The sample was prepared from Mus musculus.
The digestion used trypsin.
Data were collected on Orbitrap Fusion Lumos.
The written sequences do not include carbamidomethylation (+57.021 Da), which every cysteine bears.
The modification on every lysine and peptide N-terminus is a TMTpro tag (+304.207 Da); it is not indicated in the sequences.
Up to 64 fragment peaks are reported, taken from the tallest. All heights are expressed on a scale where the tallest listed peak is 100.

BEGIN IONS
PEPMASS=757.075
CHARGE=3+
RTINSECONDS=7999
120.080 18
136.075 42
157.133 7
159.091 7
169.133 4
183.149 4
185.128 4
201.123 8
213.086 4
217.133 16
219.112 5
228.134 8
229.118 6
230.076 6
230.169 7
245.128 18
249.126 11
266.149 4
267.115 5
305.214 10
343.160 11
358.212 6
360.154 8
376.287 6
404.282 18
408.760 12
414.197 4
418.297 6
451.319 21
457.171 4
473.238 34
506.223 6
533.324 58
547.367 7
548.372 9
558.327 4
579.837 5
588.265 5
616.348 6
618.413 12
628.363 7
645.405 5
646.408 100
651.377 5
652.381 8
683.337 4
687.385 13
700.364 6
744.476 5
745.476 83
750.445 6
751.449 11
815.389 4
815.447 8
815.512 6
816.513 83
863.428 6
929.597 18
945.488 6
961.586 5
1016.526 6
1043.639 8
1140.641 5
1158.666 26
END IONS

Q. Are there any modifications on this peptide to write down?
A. Negative.

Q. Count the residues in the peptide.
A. A total of 17 residues.

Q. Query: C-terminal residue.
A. V (valine).

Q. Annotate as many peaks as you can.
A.
120.080	Imm-F
136.075	Imm-Y
157.133	int(AI-CO)
185.128	int(AI)
201.123	int(ID-CO)
213.086	int(DP)
217.133	int(PF-CO)
228.134	int(IN)
229.118	int(ID)
230.076	int(ND)
245.128	int(PF)
249.126	y2
305.214	intact tag
343.160	int(IND)
358.212	int(PFI)
360.154	int(DPF)
376.287	a1
404.282	b1
414.197	int(AIND)
473.238	int(DPFI)
506.223	int(DLNY)
533.324	b2
618.413	a3
646.408	b3
700.364	int(PFIDLN)
745.476	b4
816.513	b5
929.597	b6
1043.639	b7
1158.666	b8

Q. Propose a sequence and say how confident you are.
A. VEIVAINDPFIDLNYMV 99%

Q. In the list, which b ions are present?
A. b1, b2, b3, b4, b5, b6, b7 and b8.

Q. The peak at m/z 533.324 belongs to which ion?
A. The ion b2 accounts for m/z 533.324: the first 2 residues (VE), charge 1+.

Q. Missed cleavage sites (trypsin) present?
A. No site was missed.

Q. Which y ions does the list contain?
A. y2.